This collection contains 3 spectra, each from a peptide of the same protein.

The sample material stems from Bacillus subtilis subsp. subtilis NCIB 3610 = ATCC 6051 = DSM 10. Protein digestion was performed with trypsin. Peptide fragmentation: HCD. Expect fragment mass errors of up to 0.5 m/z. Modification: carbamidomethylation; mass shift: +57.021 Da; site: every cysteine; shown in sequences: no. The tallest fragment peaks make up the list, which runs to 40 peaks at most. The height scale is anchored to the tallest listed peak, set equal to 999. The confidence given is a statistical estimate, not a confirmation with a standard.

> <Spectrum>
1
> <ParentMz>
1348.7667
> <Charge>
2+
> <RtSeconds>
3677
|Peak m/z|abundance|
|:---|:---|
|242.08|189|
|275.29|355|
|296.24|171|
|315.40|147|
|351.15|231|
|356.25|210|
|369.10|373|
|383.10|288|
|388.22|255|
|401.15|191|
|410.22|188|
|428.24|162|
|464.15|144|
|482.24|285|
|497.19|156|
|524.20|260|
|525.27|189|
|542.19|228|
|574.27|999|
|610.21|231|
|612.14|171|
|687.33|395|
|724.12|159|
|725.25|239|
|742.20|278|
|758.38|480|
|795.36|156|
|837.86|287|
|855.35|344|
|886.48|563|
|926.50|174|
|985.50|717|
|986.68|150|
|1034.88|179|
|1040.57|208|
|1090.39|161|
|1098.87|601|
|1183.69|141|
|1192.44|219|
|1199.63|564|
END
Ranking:
1. LSLSVQNLANTNEITIVQAIGELKK - 99%
Peak annotations: {"275.29": "y2", "388.22": "y3", "574.27": "y5", "687.33": "y6", "758.38": "y7", "886.48": "y8", "985.50": "y9", "1199.63": "y11", "1098.87": "y20²⁺", "401.15": "b4", "742.20": "b7", "855.35": "b8", "926.50": "b9", "1040.57": "b10", "296.24": "b3-H2O", "383.10": "b4-H2O", "482.24": "b5-H2O", "610.21": "b6-H2O", "725.25": "b7-NH3", "986.68": "y9 iso1"}

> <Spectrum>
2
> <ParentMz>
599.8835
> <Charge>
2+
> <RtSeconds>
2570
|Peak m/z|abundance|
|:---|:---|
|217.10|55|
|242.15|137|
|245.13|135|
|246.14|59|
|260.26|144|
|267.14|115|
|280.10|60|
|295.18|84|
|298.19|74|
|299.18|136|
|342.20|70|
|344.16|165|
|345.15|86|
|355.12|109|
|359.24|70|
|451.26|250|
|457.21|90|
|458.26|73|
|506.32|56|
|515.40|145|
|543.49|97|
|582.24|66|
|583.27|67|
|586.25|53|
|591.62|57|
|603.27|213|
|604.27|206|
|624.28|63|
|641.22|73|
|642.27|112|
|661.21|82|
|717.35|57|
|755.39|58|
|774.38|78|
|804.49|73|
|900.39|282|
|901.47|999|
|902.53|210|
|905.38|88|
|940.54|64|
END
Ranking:
1. IGKPSLPFVIK - 99%
Peak annotations: {"260.26": "y2", "359.24": "y3", "506.32": "y4", "603.27": "y5", "900.39": "y8", "543.49": "y10²⁺", "299.18": "b3", "342.20": "y3-NH3", "586.25": "y5-NH3", "242.15": "y2-H2O or b5²⁺"}

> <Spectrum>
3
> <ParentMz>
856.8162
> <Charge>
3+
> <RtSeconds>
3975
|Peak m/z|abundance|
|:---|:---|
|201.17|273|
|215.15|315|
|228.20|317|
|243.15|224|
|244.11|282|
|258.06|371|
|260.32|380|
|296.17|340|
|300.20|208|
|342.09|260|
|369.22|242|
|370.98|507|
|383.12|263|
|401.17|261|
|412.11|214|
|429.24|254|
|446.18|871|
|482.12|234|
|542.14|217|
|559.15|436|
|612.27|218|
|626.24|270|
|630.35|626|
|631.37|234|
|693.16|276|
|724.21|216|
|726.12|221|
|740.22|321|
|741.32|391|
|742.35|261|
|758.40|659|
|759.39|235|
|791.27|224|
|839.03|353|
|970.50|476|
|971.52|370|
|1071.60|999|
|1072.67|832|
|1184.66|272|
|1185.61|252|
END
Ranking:
1. LSLSVQNLANTNEITIVQAIGELK - 99%
Peak annotations: {"260.32": "y2", "446.18": "y4", "559.15": "y5", "630.35": "y6", "758.40": "y7", "970.50": "y9", "1071.60": "y10", "1184.66": "y11", "401.17": "b4", "693.16": "b13²⁺", "243.15": "y2-NH3", "612.27": "y6-H2O", "741.32": "y7-NH3", "296.17": "b3-H2O", "383.12": "b4-H2O", "201.17": "b2 or b4²⁺", "429.24": "y8²⁺ or y4-NH3", "631.37": "y6 iso1", "759.39": "y7 iso1", "971.52": "y9 iso1", "1072.67": "y10 iso1", "1185.61": "y11 iso1"}

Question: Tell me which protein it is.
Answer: Uncharacterized protein SkfG (skfG, O31429).

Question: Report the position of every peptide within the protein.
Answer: LSLSVQNLANTNEITIVQAIGELK (8-31), LSLSVQNLANTNEITIVQAIGELKK (8-32), IGKPSLPFVIK (95-105).

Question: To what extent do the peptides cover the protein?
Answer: The coverage comes to 36 of 171 residues, or 21%.